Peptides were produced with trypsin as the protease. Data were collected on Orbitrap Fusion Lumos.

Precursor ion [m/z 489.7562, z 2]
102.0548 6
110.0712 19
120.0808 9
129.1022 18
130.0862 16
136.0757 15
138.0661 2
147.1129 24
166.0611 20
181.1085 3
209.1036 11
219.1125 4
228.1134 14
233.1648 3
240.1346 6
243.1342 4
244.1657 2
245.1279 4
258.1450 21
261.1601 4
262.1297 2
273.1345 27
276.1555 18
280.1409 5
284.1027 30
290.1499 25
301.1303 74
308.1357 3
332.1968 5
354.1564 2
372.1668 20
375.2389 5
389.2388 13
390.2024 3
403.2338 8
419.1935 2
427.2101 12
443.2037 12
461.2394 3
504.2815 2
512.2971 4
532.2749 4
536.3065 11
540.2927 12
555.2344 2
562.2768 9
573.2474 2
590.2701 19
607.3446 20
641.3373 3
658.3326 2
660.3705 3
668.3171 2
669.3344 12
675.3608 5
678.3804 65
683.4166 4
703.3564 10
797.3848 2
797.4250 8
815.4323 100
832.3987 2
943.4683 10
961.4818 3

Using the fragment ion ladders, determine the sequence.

The 2+ precursor at m/z 489.7562 corresponds to a neutral mass of 977.498 Da.

The y ions, taken from the C-terminus, build up from water plus a proton (19.018):
y1 147.1129: +128.0951 = K
y2 276.1555: +129.0426 = E
y3 389.2388: +113.0833 = L/I
y4 536.3065: +147.0677 = F
y5 607.3446: +71.0381 = A
y6 678.3804: +71.0358 = A
From: last y ion; to: whole peptide (MH+); difference: 300.12 = a gap, perhaps H + Y, or N + W

b series, read from the N-terminus, starting from a proton (1.007):
b2 301.1303: +300.1230 = a gap, perhaps H + Y, or N + W
b3 372.1668: +71.0365 = A
b4 443.2037: +71.0369 = A
b5 590.2701: +147.0664 = F
b6 703.3564: +113.0863 = L/I
b7 832.3987: +129.0423 = E
Step from the last b ion to MH+ less water: 128.10 = K

Partial sequence: <gap 300.1230>AAFLEK. Leu and Ile weigh the same, so both are written L.

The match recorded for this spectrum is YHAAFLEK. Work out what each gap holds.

Gap 300.1230 -> YH (300.122)
Calculated mass 977.497 Da; observed 977.498 Da.

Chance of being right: 99%
What each peak is: 301.1303 [b2] | 678.3804 [y6] | 273.1345 [a2] | 290.1499 [int AAF] | 147.1129 [y1] | 258.1450 [y2-H2O] | 372.1668 [b3] | 607.3446 [y5] | 590.2701 [b5] | 110.0712 [immonium H] | 129.1022 [y1-H2O] | 276.1555 [y2] | 130.0862 [y1-NH3] | 136.0757 [immonium Y] | 389.2388 [y3] | 427.2101 [int HAAF] | 443.2037 [b4] | 536.3065 [y4] | 209.1036 [int HA] | 703.3564 [b6] | 120.0808 [immonium F] | 562.2768 [a5] | 797.4250 [y7-H2O] | 403.2338 [int AAFL] | 102.0548 [immonium E] | 280.1409 [int HAA] | 675.3608 [a6] | 332.1968 [int AFL] | 243.1342 [int LE] | 261.1601 [int FL] | 219.1125 [int AF] | 181.1085 [int HA-CO] | 233.1648 [int FL-CO] | 660.3705 [y6-H2O] | 390.2024 [int FLE] | 461.2394 [int AFLE] | 354.1564 [b3-H2O] | 832.3987 [b7]